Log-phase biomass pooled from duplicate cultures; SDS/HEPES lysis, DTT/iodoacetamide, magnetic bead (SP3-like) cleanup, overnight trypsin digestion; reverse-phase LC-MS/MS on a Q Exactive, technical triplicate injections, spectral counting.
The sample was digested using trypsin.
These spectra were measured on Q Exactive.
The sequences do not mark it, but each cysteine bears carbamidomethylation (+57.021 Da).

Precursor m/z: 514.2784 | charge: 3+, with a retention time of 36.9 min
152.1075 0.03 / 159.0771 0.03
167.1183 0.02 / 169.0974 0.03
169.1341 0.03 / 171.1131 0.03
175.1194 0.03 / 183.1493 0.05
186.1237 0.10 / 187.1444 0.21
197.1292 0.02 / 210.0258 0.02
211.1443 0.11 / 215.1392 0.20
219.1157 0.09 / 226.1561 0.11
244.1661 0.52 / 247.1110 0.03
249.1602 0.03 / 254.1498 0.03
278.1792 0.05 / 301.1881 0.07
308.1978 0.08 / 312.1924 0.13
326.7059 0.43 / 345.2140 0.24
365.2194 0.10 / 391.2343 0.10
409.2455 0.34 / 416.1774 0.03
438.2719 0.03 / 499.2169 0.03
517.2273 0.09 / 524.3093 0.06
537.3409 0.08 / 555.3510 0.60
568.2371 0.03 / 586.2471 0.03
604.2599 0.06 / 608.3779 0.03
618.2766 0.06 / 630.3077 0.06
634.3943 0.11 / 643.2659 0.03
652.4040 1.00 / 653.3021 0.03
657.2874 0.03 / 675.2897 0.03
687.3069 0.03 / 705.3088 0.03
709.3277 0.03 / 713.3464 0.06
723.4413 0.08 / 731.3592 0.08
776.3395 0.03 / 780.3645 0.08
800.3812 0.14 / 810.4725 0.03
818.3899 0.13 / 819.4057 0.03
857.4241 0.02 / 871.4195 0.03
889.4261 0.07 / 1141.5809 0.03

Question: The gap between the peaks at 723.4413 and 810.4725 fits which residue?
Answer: Between the peaks lies a gap of 87.0312, matching serine (S), for which the residue mass is 87.0320.

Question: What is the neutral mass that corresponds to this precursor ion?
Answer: 1539.813 Da, which is the difference m/z − 1.00728 multiplied by 3.

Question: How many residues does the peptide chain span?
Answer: The peptide is 15 residues long.

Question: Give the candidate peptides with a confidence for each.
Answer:
* LTGKDDTSAPPLTPK (prob. 99%)

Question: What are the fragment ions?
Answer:
m/z 159.08: internal TG
m/z 169.10: internal AP
m/z 183.15: internal PL-CO
m/z 186.12: internal GK
m/z 187.14: a2
m/z 197.13: b2-H2O
m/z 211.14: internal PL
m/z 215.14: b2
m/z 226.16: y2-H2O
m/z 244.17: y2
m/z 254.15: b3-H2O
m/z 278.18: y5^2
m/z 308.20: internal PPL
m/z 312.19: internal PLT
m/z 326.71: y6^2
m/z 345.21: y3
m/z 409.25: internal PPLT
m/z 416.18: internal GKDD
m/z 537.34: y5-H2O
m/z 555.35: y5
m/z 630.31: b6
m/z 634.39: y6-H2O
m/z 652.40: y6
m/z 713.35: b7-H2O
m/z 723.44: y7
m/z 731.36: b7
m/z 800.38: b8-H2O
m/z 810.47: y8
m/z 818.39: b8
m/z 871.42: b9-H2O
m/z 889.43: b9
m/z 1141.58: y11

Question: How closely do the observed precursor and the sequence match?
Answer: With a calculated m/z of 514.2788, the error comes to -0.7 ppm.

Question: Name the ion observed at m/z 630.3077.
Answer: The identity of the m/z 630.3077 peak is b6: the first 6 residues (LTGKDD), charge 1+.